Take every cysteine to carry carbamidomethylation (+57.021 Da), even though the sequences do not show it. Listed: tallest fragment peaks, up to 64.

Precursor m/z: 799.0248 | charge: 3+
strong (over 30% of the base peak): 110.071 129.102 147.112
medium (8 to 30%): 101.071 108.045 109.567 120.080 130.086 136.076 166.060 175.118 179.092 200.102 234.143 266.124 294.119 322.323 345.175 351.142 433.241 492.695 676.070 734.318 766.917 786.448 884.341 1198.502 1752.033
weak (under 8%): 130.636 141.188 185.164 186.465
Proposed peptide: [Formyl]-HQGVM[Oxidation]VGMGQKDSYVGDEAQSK
Estimated confidence: very weak, 25%
Other possibilities: [Formyl]-HQGVMVGM[Oxidation]GQKDSYVGDEAQSK (very weak, 15%)
Explained peaks, taking the likeliest candidate: 147.112 -> y1, 234.143 -> y2, 433.241 -> y4, 734.318 -> y7, 1198.502 -> y11, 166.060 -> b1, 294.119 -> b2, 351.142 -> b3, 129.102 -> y1-H2O, 130.086 -> y1-NH3, 345.175 -> y3-NH3, 266.124 -> a2, 200.102 -> int AQ, 101.071 -> imm Q, 110.071 -> imm H, 136.076 -> imm Y

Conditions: The specimen is from Mus musculus. Digestion enzyme: trypsin. Instrument used: Q Exactive HF. Fragmentation used: HCD.